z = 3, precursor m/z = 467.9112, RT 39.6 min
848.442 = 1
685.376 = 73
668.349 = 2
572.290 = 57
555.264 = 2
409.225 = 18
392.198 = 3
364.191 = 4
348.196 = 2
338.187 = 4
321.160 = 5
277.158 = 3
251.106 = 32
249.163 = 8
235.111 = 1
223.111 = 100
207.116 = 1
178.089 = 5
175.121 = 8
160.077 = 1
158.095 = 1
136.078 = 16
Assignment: IEEIIEHAYER
Confidence: 60%
Neutral mass: 1400.712 Da
Fragment assignments: 136.078 imm(Y), 158.095 y1-NH3, 175.121 y1

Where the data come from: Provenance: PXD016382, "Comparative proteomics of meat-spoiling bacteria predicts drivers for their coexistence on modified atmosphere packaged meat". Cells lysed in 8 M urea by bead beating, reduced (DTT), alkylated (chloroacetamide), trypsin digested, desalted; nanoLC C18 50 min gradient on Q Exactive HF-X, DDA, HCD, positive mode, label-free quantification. The sample: material: bacterial cells; medium: meat simulation medium; time: exponential growth phase. The digest was prepared with trypsin. For these measurements the instrument was Q Exactive HF-X and fragmentation was done by HCD.